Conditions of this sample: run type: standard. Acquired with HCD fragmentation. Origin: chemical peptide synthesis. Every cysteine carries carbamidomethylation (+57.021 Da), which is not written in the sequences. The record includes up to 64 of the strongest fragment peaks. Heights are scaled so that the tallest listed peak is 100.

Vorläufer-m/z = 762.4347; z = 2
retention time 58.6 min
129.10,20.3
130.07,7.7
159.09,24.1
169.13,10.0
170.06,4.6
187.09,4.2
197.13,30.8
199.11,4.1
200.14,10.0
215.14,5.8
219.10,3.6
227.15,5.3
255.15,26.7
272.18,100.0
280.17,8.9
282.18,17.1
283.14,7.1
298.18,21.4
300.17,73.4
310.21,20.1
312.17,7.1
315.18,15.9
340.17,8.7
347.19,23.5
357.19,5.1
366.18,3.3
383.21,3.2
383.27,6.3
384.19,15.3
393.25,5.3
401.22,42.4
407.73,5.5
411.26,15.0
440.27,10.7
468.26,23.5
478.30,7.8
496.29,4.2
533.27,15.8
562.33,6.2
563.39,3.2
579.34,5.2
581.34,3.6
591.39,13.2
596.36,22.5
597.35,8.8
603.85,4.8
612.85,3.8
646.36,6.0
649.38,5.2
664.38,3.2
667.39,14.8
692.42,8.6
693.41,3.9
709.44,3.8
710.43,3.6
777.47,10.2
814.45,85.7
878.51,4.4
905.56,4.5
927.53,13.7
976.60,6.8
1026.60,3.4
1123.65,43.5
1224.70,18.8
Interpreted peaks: y2 +AE = 219.10 | y3 +K = 347.19 | y4 +W = 533.27 | y5 +L = 646.36 | y7 +PA = 814.45 | y7(2+) = 407.73 | y8 +I = 927.53 | y9 +V = 1026.60 | y10 +P = 1123.65 | y10(2+) = 562.33 | y11 +T = 1224.70 | y11(2+) = 612.85 | b2 +WL = 300.17 | b3 +T = 401.22 | b6 +PVI = 710.43 | b8 +PA = 878.51 | y11-H2O(2+) = 603.85 | b3-H2O = 383.21 | a2 = 272.18 | int PV-CO = 169.13 | int PV = 197.13 | int TP = 199.11 | int LT = 215.14 | int IPA = 282.18 | int PVI = 310.21 | int WK = 315.18 | int LTPV = 411.26 | int PALW = 468.26 | int PVIPA = 478.30 | int PVIPAL = 591.39 | int PALWK = 596.36 | int PALWKA = 667.39 | immonium W = 159.09
Top candidate: WLTPVIPALWKAE
Est. probability: 99%
Theoretical neutral mass: 1522.8548 Da
Mass error: +0.0 ppm
Cleavages seen: 9 of 12
Precursor neutral mass: 1522.855 Da